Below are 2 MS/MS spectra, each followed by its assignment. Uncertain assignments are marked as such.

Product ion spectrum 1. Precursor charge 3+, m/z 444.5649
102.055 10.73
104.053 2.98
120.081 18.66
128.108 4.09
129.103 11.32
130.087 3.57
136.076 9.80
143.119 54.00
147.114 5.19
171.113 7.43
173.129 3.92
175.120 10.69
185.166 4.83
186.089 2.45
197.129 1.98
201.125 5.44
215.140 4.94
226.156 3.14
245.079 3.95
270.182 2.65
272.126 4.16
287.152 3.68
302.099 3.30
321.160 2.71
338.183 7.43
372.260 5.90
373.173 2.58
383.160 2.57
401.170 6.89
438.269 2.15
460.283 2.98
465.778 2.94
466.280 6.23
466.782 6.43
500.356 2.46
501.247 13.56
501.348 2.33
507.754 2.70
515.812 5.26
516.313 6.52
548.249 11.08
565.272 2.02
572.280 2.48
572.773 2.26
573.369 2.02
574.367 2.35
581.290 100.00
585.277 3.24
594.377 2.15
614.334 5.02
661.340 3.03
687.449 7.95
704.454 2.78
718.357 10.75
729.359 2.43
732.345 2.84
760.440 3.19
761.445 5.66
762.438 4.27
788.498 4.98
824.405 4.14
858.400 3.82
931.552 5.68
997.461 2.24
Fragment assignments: 102.06 E immonium | 120.08 F immonium | 136.08 Y immonium | 143.12 a2 | 171.11 b2 | 175.12 y1 | 245.08 internal ED | 321.16 y2-NH3 | 338.18 y2 | 501.25 y3 | 507.75 y7^2 | 548.25 internal FRED | 572.28 y8-H2O^2 | 572.77 y8-NH3^2 | 581.29 y8^2 | 614.33 y4 | 718.36 b6 | 729.36 y5 | 858.40 y6
Candidate peptides:
* GLFREDLYYR [about even]
* GIFREDLYYR [about even]
These differ only by I and L, which have the same mass.

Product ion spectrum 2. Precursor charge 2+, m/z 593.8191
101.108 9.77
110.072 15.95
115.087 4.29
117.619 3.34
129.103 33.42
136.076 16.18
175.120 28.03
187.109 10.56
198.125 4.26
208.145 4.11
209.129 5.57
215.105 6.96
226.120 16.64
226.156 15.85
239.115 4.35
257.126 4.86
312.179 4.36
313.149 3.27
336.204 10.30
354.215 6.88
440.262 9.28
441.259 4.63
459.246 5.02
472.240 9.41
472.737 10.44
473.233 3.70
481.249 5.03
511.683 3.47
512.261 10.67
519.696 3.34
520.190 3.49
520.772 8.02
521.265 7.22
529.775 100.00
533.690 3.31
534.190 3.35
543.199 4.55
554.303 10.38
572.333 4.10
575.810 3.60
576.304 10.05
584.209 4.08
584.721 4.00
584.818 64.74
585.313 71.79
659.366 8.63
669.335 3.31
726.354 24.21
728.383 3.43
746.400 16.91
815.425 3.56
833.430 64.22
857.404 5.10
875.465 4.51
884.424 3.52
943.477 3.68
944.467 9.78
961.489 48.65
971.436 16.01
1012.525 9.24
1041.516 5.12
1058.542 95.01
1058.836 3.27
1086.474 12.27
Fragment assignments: 101.11 a1 | 110.07 H immonium | 175.12 y1 | 198.13 internal PQ-CO | 208.15 b2-H2O | 209.13 b2-NH3 | 226.12 internal PQ | 226.16 b2 | 312.18 y2 | 313.15 internal PQS | 336.20 b3-H2O | 354.22 b3 | 459.25 y3 | 472.24 y8-H2O^2 | 472.74 y8-NH3^2 | 481.25 y8^2 | 520.77 y9-H2O^2 | 521.27 y9-NH3^2 | 529.78 y9^2 | 572.33 y4 | 584.82 parent-H2O^2 | 585.31 parent-NH3^2 | 659.37 y5 | 746.40 y6 | 815.43 y7-H2O | 833.43 y7 | 875.47 b8 | 943.48 y8-H2O | 944.47 y8-NH3 | 961.49 y8 | 1012.53 b9 | 1041.52 y9-NH3 | 1058.54 y9
Candidate peptides:
* KPQSSSLFHR [more likely than not]

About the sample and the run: The biological source of the sample is Desulfofundulus sp. TPOSR. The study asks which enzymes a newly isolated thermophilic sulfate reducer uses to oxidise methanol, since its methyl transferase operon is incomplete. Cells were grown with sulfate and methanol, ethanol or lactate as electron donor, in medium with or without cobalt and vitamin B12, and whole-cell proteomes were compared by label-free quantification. The sample: strain: TPOSR (DSM 110707); genome: GCF_011393055.1; material: cells; treatment: lactate (20 mM) as electron donor; time: mid-exponential phase. The digestion used trypsin. Instrument and fragmentation method: Orbitrap Exploris 480, HCD.